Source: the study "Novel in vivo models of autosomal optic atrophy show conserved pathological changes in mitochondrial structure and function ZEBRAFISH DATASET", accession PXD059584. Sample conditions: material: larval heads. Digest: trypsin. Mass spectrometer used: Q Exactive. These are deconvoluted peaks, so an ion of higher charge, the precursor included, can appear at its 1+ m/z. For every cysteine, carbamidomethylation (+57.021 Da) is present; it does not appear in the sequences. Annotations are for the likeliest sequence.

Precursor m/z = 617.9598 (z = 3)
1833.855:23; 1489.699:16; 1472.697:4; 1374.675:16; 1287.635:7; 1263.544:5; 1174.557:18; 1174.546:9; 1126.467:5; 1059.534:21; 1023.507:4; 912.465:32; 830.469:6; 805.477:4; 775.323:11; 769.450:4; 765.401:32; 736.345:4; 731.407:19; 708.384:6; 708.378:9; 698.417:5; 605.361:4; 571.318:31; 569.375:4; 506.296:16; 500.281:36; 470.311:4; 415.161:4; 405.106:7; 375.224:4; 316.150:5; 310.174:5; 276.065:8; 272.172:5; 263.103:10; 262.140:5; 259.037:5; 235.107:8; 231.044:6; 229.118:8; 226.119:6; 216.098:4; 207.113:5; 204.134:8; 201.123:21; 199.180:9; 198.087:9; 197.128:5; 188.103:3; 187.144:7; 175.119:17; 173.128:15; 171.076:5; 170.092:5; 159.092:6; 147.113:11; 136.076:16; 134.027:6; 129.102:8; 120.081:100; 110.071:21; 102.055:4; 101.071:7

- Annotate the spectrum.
  F immonium = 120.08, y(4) = 500.28, y(8) = 912.47, y(7) = 765.40, y(5) = 571.32, y(9) = 1059.53, internal-SL = 201.12, H immonium = 110.07, y(10) = 1174.56, y(1) = 175.12, y(13) = 1489.70, y(12) = 1374.68, internal-SL-CO = 173.13, b(7)-H2O = 775.32, internal-FD = 263.10, y(6) = 708.38, b(2)-H2O = 198.09, internal-LD = 229.12, internal-SF = 235.11, y(11) = 1287.64, a(1) = 101.07, internal-SF-CO = 207.11, b(11)-H2O = 1263.54, b(10)-H2O = 1126.47, internal-PV = 197.13, internal-DSL = 316.15, b(2) = 216.10, E immonium = 102.06, y(13)-H2O²⁺ = 736.35, a(2) = 188.10

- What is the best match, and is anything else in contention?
  QSFDSLDFFGHAPVER
Confidence in the match: near certain

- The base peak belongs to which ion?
  The peak at m/z 120.081 is the ion F immonium, which here means the immonium ion of phenylalanine.